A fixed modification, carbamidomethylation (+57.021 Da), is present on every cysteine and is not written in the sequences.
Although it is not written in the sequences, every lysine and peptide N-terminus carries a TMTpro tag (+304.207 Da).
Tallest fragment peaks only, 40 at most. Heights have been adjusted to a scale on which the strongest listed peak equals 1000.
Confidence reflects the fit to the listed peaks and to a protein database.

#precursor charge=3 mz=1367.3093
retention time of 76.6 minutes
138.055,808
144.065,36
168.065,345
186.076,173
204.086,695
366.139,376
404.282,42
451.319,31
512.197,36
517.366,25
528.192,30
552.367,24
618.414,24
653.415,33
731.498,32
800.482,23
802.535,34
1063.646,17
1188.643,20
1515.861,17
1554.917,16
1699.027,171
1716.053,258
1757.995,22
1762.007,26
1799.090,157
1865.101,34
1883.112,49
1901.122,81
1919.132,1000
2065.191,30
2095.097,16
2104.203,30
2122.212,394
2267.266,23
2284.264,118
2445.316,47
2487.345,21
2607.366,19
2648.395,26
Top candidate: VLTLANFTTK, glycosylated (about 2384 Da of glycan, composition uncertain)
Estimated probability: 0.90
Interpreted peaks: 138.055 is HexNAc fragment, 144.065 is HexNAc fragment, 168.065 is HexNAc-2H2O, 186.076 is HexNAc-H2O, 204.086 is HexNAc, 366.139 is HexHexNAc, 404.282 is b1, 451.319 is y1, 512.197 is HexHexNAcFuc, 517.366 is b2, 528.192 is Hex2HexNAc, 552.367 is y2, 618.414 is b3, 653.415 is y3, 731.498 is b4, 800.482 is y4, 802.535 is b5, 1063.646 is b7, 1716.053 is Y0, 1919.132 is Y1, 2065.191 is Y1+Fuc, 2122.212 is Y2, 2284.264 is Y3

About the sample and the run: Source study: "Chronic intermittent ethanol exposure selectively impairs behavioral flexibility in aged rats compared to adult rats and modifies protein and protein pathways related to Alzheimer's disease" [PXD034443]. Taxon: Rattus norvegicus. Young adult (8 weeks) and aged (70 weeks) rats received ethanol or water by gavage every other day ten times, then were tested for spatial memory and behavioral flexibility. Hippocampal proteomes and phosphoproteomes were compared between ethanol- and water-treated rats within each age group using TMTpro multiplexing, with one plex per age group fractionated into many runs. Recorded for this sample: material: hippocampus; time: aged (70 weeks old at start); tmt mix: ethanol gavage and water gavage rats; fraction: 18. enzyme=trypsin. The peptides were measured on Q Exactive HF.